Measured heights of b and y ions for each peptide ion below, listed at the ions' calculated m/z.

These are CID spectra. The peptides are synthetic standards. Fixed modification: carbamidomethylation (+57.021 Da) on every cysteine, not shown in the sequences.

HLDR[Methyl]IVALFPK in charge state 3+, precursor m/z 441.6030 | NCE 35
147.113	4	y1
244.166	26	y2
251.150	11	b2
252.663	2	y4++
268.651	6	b4++
288.181	2	y5++
325.193	4	b5++
366.177	6	b3
374.727	17	b6++
391.234	4	y3
394.257	2	y7++
410.245	36	b7++
466.787	88	b8++
479.316	14	y8++
504.318	3	y4
536.294	3	b4
536.829	50	y9++
540.322	100	b9++
575.355	8	y5
588.848	8	b10++
593.371	63	y10++
674.424	2	y6
748.446	1	b6
787.508	1	y7
819.484	6	b7
932.568	15	b8
1079.636	4	b9

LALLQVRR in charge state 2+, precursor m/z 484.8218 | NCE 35
175.119	51	y1
185.128	44	b2
279.677	5	y4++
298.213	41	b3
331.220	6	y2
336.219	18	y5++
392.761	48	y6++
397.766	4	b7++
411.297	9	b4
428.280	36	y7++
430.288	15	y3
539.355	5	b5
558.347	22	y4
638.424	5	b6
671.431	13	y5
784.515	7	y6
794.525	100	b7
855.552	2	y7

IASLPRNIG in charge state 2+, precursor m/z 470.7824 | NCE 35
185.128	24	b2
230.137	1	y4++
272.160	13	b3
278.664	4	y5++
319.703	1	b6++
335.206	1	y6++
376.724	7	b7++
378.722	9	y7++
385.245	19	b4
414.240	12	y8++
433.266	35	b8++
459.267	8	y4
556.320	100	y5
638.398	2	b6
669.404	9	y6
752.441	5	b7
756.436	80	y7
827.473	10	y8

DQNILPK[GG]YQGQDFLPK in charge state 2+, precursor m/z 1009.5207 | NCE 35
357.250	2	y3
358.136	6	b3
471.220	14	b4
504.318	4	y4
584.304	13	b5
619.345	2	y5
717.872	29	y11++
747.404	1	y6
774.414	13	y12++
804.425	7	y7
831.400	2	b13++
887.978	5	y14++
923.495	3	b7
932.484	5	y8
952.007	3	y15++
1086.558	1	b8
1095.547	12	y9
1214.616	2	b9
1337.685	1	y10
1399.696	1	b11
1434.738	100	y11
1514.723	3	b12
1547.822	20	y12
1660.906	1	y13
1661.792	2	b13
1774.876	8	b14

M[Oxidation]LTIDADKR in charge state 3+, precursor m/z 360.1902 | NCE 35
152.111	4	y2++
175.119	14	y1
209.624	1	y3++
245.143	58	y4++
261.127	12	b2
302.656	12	y5++
303.214	15	y2
409.722	100	y7++
418.241	4	y3
466.264	16	y8++
475.258	2	b4
489.278	3	y4
590.285	4	b5
604.305	5	y5

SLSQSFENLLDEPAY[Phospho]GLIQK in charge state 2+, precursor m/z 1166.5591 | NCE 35
388.255	6	y3
501.340	2	y4
503.246	2	b5
558.361	16	y5
779.357	4	b7
801.391	17	y6
841.905	2	y14++
872.428	5	y7
893.400	4	b8
915.440	2	y15++
958.956	6	y16++
969.481	100	y8
1006.484	14	b9
1022.985	4	y17++
1066.501	17	y18++
1098.523	40	y9
1119.568	13	b10
1123.043	4	y19++
1213.550	65	y10
1234.595	21	b11
1326.634	43	y11
1363.638	28	b12
1439.718	11	y12
1460.690	3	b13
1531.728	2	b14
1553.761	15	y13
1682.804	6	y14
1774.757	11	b15
1829.872	2	y15
1831.779	2	b16
1916.904	4	y16
1944.863	4	b17

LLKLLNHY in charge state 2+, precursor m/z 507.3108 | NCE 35
182.081	38	y1
227.175	76	b2
319.140	15	y2
355.270	9	b3
394.227	100	y6++
416.774	59	b7++
433.183	26	y3
450.769	26	y7++
468.354	29	b4
546.267	35	y4
581.438	21	b5
659.351	65	y5
695.481	9	b6
787.446	59	y6
832.540	24	b7

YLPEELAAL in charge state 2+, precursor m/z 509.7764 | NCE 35
203.139	29	y2
274.176	40	y3
277.155	10	b2
374.207	3	b3
387.260	27	y4
503.250	4	b4
516.303	2	y5
632.293	29	b5
645.345	1	y6
742.398	15	y7
745.377	100	b6
816.414	76	b7
887.451	97	b8

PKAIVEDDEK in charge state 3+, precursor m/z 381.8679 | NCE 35
147.113	6	y1
226.155	5	b2
253.608	2	y4++
255.176	8	b5++
276.155	61	y2
297.192	6	b3
318.130	4	y5++
319.697	7	b6++
367.664	20	y6++
377.211	2	b7++
391.182	6	y3
410.276	8	b4
424.206	2	y7++
434.724	100	b8++
459.724	9	y8++
499.245	9	b9++
506.209	36	y4
509.345	13	b5
523.772	9	y9++
635.252	34	y5
638.387	3	b6
734.320	2	y6
753.414	2	b7

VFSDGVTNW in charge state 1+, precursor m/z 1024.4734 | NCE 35
319.140	3	y2
334.176	2	b3
420.188	17	y3
449.203	9	b4
506.225	17	b5
519.256	4	y4
576.278	17	y5
605.293	77	b6
691.305	18	y6
706.341	38	b7
778.337	60	y7
820.384	100	b8
925.405	6	y8

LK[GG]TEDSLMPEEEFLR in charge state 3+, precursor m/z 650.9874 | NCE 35
288.203	1	y2
356.229	3	b2
435.271	3	y3
451.235	10	b7++
460.230	100	y7++
516.755	37	b8++
525.750	16	y8++
564.314	4	y4
565.282	3	b9++
586.320	1	b4
625.808	2	y10++
629.803	3	b10++
693.357	5	y5
694.324	4	b11++
701.346	1	b5
758.845	2	b12++
788.378	4	b6
798.367	2	y13++
822.399	3	y6
832.380	4	b13++
888.922	4	b14++
901.463	27	b7
919.452	63	y7
1032.503	30	b8
1050.492	3	y8

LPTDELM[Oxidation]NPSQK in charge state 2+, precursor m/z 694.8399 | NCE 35
211.144	1	b2
275.171	1	y2
312.192	2	b3
362.203	3	y3
427.219	8	b4
459.256	28	y4
539.248	1	y9++
556.261	13	b5
573.299	22	y5
589.772	6	y10++
638.298	100	y11++
669.345	8	b6
720.334	22	y6
816.381	9	b7
833.419	19	y7
930.424	13	b8
962.461	14	y8
1077.488	15	y9
1114.509	4	b10
1178.536	24	y10
1242.567	5	b11
1275.589	2	y11

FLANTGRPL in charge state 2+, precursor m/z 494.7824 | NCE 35
229.155	16	y2
261.160	43	b2
272.166	1	y5++
329.188	2	y6++
332.197	14	b3
364.706	5	y7++
380.709	6	b7++
385.256	5	y3
421.248	7	y8++
429.235	39	b8++
442.277	32	y4
446.240	9	b4
543.325	15	y5
547.287	11	b5
604.309	1	b6
657.368	32	y6
728.405	100	y7
760.410	29	b7
841.489	3	y8
857.463	3	b8